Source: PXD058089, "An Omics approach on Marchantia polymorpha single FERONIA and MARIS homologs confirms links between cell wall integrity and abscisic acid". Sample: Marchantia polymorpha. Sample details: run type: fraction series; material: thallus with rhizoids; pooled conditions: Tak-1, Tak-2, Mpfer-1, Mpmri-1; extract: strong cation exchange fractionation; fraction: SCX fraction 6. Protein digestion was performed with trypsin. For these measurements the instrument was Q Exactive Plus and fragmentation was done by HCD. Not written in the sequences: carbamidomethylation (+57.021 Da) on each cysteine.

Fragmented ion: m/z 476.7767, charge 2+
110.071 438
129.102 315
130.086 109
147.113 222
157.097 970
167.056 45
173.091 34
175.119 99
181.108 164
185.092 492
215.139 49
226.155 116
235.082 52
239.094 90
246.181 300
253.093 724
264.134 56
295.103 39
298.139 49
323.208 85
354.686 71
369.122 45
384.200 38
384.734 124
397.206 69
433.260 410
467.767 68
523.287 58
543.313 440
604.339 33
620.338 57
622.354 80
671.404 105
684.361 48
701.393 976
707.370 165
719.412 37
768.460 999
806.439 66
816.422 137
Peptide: SPPKPAEVK
Confidence in the match: very strong
Formula: C43H73N11O13
Calculated mass: 951.5389 Da
Error: -0.1 ppm
Backbone bonds with an ion: 6 of 8
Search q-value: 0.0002
Source protein: STI1 domain-containing protein (AXG93_2953s1090, A0A176WLB3)
Position in protein: 361-369
Order not shown by the fragments: P5-E7
Peaks accounted for: 129.102 -> y1-H2O; 130.086 -> y1-NH3; 147.113 -> y1; 157.097 -> a2; 185.092 -> b2; 226.155 -> internal PK; 246.181 -> y2; 264.134 -> b3-H2O; 298.139 -> internal PAE; 323.208 -> internal PPK; 384.734 -> y7++; 397.206 -> internal PAEV; 433.260 -> y8++; 467.767 -> precursor-H2O++; 523.287 -> internal PKPAE; 543.313 -> y5; 620.338 -> internal PPKPAE; 622.354 -> internal PKPAEV; 671.404 -> y6; 707.370 -> b7; 768.460 -> y7; 806.439 -> b8